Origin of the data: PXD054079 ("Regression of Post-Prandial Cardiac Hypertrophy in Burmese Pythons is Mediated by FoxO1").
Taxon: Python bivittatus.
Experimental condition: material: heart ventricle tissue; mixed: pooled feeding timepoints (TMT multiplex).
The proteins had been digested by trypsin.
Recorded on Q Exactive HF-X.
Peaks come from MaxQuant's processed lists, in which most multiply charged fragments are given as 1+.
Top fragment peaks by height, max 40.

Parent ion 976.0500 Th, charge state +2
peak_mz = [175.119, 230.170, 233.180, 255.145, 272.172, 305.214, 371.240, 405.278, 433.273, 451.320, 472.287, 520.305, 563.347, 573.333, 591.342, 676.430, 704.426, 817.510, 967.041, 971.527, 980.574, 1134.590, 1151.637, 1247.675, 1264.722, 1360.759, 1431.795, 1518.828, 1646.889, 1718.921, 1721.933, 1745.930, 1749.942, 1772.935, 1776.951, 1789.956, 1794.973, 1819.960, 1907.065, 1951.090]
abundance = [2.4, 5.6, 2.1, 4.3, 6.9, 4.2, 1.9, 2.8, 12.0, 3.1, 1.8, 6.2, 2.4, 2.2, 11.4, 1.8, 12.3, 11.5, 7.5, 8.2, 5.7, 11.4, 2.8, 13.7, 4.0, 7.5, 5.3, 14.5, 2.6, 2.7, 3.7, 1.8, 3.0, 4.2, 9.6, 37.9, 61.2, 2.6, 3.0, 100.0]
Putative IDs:
  [+304.2071]-QSAILYGNLNTTVPR, 99%
Mods: a TMTpro tag on the N-terminus
Mass error: -0.2 ppm
Cleavages seen: 13 of 14
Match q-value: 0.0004
Species: Python bivittatus
Measured neutral mass: 1950.085 Da
Annotation: 1951.090 (parent) | 1518.828 (y14) | 1247.675 (y11) | 704.426 (b4) | 433.273 (b1) | 817.510 (b5) | 1134.590 (y10) | 591.342 (b3) | 971.527 (y9) | 967.041 (parent-H2O 2+) | 1360.759 (y12) | 272.172 (y2) | 520.305 (b2) | 980.574 (b6) | 1431.795 (y13) | 255.145 (y2-NH3) | 305.214 (whole tag) | 1264.722 (b9) | 405.278 (a1) | 1151.637 (b8) | 175.119 (y1) | 563.347 (a3) | 573.333 (y5) | 371.240 (y3) | 472.287 (y4) | 676.430 (a4)